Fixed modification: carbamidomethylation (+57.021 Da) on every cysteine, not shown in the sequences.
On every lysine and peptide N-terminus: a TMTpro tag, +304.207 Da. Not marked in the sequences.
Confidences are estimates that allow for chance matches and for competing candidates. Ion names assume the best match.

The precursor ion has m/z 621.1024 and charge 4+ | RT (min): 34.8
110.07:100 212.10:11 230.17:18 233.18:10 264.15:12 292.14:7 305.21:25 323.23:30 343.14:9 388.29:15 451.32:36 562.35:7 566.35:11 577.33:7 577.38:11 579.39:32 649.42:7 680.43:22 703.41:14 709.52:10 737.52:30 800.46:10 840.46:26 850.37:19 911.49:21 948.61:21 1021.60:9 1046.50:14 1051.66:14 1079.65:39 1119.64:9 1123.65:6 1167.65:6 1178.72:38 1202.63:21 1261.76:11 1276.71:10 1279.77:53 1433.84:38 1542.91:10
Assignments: 451.32 -> y1 | 680.43 -> y3 | 840.46 -> y4 | 911.49 -> y5 | 1202.63 -> y8 | 737.52 -> b1 | 948.61 -> b3 | 1079.65 -> b4 | 1178.72 -> b5 | 1279.77 -> b6 | 1433.84 -> b8 | 562.35 -> y2-NH3 | 1261.76 -> b6-H2O | 709.52 -> a1 | 1051.66 -> a4 | 212.10 -> internal PN | 292.14 -> internal PGH | 343.14 -> internal PNM | 110.07 -> immonium H | 305.21 -> intact tag
Candidates, best first:
* KPNMVTPGHACTQK, probability 0.99
Chemical formula: C89[13C]21H184N24[15N]6O29S2; Cleavages seen: 10 of 13; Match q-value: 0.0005; Cleavage: one end was not made by the enzyme; Order not shown by the fragments: P2-N3, P7-G8, T12-Q13

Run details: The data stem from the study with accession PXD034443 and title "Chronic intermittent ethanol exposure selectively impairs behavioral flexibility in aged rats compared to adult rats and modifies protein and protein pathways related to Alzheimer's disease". Species: Rattus norvegicus. Experimental condition: material: hippocampus; time: aged (70 weeks old at start); tmt mix: ethanol gavage and water gavage rats; fraction: 5. The protein sample was treated with trypsin for digestion. Acquisition instrument: Q Exactive HF.